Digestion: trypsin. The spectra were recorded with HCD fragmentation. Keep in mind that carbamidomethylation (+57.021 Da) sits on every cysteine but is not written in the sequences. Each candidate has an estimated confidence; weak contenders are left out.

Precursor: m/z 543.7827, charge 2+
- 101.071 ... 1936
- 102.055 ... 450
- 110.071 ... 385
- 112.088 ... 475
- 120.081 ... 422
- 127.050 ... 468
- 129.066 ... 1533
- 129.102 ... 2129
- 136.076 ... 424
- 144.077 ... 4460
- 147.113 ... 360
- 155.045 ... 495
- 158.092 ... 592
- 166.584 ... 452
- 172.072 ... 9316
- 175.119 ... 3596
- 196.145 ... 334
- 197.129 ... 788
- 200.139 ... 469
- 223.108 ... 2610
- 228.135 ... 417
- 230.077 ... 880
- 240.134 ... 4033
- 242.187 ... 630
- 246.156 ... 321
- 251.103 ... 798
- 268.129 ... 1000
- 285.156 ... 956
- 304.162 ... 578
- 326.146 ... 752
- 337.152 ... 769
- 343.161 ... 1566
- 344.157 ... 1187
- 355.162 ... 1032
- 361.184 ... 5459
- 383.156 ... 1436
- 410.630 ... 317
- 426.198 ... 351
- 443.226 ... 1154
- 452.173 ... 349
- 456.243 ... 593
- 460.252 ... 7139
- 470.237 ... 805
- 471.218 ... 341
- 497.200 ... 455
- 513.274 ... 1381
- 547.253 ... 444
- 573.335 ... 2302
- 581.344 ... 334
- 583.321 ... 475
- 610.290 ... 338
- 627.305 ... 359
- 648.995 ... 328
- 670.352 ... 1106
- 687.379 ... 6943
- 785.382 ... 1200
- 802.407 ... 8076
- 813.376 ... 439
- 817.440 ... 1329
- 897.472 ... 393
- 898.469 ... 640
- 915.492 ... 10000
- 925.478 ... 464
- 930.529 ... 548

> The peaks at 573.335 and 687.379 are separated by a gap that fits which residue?
The gap equals 114.044 and corresponds to asparagine (N), which has a residue mass of 114.043.

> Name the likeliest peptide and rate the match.
(+43.01)-QLDNIVGER
Estimated probability: 99%
Also possible: none in contention

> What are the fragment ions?
imm. Q at 101.071; imm. E at 102.055; imm. R-NH3 at 112.088; a1+ at 144.077; y1-NH3+ at 158.092; b1+ at 172.072; y1+ at 175.119; internal NI-CO at 200.139; internal NI at 228.135; internal DN at 230.077; b2-NH3+ at 268.129; b2+ at 285.156; y2+ at 304.162; internal LDN at 343.161; y3-NH3+ at 344.157; y3+ at 361.184; b3-NH3+ at 383.156; y4-NH3+ at 443.226; internal LDNI at 456.243; y4+ at 460.252; b4-NH3+ at 497.200; y5+ at 573.335; b5-NH3+ at 610.290; b5+ at 627.305; y6-NH3+ at 670.352; y6+ at 687.379; y7-NH3+ at 785.382; y7+ at 802.407; y8-H2O+ at 897.472; y8-NH3+ at 898.469; y8+ at 915.492

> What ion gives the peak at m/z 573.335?
m/z 573.335 represents y5+, namely the last 5 residues (IVGER), charge 1+.